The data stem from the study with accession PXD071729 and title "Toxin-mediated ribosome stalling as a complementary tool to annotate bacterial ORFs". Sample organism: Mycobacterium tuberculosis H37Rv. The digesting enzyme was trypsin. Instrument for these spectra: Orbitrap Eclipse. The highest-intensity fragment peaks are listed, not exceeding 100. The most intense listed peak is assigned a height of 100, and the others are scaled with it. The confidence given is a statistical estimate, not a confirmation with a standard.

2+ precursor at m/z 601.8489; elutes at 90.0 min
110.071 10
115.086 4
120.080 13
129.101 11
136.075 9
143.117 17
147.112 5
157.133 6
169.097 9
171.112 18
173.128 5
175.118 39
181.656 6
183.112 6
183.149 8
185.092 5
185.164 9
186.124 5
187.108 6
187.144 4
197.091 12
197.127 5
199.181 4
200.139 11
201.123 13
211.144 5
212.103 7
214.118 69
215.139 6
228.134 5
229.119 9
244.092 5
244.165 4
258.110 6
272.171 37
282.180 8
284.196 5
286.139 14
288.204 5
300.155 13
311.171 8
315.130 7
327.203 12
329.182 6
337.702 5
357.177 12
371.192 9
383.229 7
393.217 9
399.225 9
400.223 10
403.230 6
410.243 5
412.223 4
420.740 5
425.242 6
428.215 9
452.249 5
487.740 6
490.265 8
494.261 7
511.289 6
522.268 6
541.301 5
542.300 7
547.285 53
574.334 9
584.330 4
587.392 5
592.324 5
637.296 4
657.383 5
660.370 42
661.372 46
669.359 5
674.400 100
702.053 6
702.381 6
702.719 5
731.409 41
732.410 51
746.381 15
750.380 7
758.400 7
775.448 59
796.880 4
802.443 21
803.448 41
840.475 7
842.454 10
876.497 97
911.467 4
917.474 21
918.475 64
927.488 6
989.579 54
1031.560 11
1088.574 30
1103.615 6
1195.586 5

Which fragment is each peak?
120.080 (immonium F), 175.118 (y1), 186.124 (a2), 197.091 (b2-NH3), 214.118 (b2), 282.180 (internal PAL), 300.155 (internal TTP), 311.171 (internal NLT-H2O), 327.203 (b3), 329.182 (internal NLT), 337.702 (y6^2+), 371.192 (internal TTPA), 383.229 (internal TPAL), 393.217 (y3), 410.243 (b4-H2O), 511.289 (b5-H2O), 657.383 (y6-NH3), 674.400 (y6), 775.448 (y7), 876.497 (y8), 989.579 (y9), 1103.615 (y10)

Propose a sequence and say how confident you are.
VNLTTPALFAR
P(correct): 99%
Probably mixed in: LGLDAALGSIDR, charge 2, m/z 600.83; its peaks: 171.112 (b2), 284.196 (b3), 399.225 (b4), 403.230 (y3), 490.265 (y4), 541.301 (b6), 547.285 (y5), 660.370 (y6), 731.409 (y7), 802.443 (y8), 917.474 (y9)